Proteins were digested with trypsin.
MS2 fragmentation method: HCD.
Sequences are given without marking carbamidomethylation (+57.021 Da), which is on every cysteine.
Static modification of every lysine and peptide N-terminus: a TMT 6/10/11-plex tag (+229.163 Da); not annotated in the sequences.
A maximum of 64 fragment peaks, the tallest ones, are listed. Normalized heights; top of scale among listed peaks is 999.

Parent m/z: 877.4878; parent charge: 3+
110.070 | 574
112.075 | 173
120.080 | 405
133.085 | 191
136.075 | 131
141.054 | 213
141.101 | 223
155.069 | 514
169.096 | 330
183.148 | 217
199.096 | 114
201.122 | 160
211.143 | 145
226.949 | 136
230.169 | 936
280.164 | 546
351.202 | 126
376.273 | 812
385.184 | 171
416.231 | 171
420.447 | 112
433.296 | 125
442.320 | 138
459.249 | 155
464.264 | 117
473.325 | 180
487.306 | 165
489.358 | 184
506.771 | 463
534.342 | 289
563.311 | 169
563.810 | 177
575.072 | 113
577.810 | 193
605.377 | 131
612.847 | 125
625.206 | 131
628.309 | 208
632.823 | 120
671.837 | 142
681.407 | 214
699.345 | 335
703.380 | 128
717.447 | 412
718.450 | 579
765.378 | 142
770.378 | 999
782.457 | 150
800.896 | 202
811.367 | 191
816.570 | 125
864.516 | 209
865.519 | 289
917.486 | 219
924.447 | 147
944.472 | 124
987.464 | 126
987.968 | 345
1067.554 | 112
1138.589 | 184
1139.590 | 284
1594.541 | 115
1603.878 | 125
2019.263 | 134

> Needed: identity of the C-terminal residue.
That is lysine (K).

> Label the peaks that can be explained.
b(6) 770.38, intact tag 230.17, y(1) 376.27, y(4) 717.45, immonium F 120.08, b(5) 699.35, y(5) 864.52, b(4) 628.31, y(2) 489.36, b(10) 1138.59, b(2) 416.23, y(12)^2+ 782.46, b(9) 1067.55

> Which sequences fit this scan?
- GEPDAAPLSAPAFSLIFPMLK [very strong, 99%]

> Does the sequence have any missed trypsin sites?
None were missed.